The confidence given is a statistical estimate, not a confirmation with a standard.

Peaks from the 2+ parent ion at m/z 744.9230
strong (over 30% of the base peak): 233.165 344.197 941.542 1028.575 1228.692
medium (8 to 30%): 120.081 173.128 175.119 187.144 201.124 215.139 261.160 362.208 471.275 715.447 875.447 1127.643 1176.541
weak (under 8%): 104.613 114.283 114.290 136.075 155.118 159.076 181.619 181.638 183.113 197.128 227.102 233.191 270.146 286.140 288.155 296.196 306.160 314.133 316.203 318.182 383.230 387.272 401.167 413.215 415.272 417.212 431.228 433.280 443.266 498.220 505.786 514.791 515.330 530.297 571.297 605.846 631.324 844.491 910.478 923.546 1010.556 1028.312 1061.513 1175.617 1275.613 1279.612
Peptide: FLTVSPESIQLVR (high, 99%)
Molecular formula: C68H113N17O20 | Mass error: -2.2 ppm | Share of listed intensity explained: 81% | Cleavages seen: 9 of 12 | Neutral mass: 1487.831 Da | Cleavage: one end was not made by the enzyme | Order not fixed by the main ion series: F1-L2, S8-I9, L11-V12
Peak labels: immonium F 120.081; internal-TV-CO 173.128; y1 175.119; internal-TV-H2O 183.113; internal-LT-CO 187.144; internal-LT-H2O 197.128; internal-TV 201.124; internal-LT 215.139; internal-PE 227.102; a2 233.165; b2 261.160; internal-TVS-H2O 270.146; internal-TVS 288.155; internal-SPE 314.133; b3-H2O 344.197; b3 362.208; y3 387.272; internal-SPES 401.167; b4-H2O 443.266; y8^2 471.275; y9-H2O^2 505.786; y9^2 514.791; y4 515.330; b5-H2O 530.297; y11-H2O^2 605.846; y6 715.447; y7 844.491; y8 941.542; y9-H2O 1010.556; y9 1028.575; y10 1127.643; y11 1228.692

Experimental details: The sample originates from Arabidopsis thaliana. Sample conditions: genotype: DCS2 overexpression (YFP tag); treatment: immunoprecipitation bait DCS2 (YFP tag). The protease used was trypsin. Measured on Orbitrap Fusion (HCD).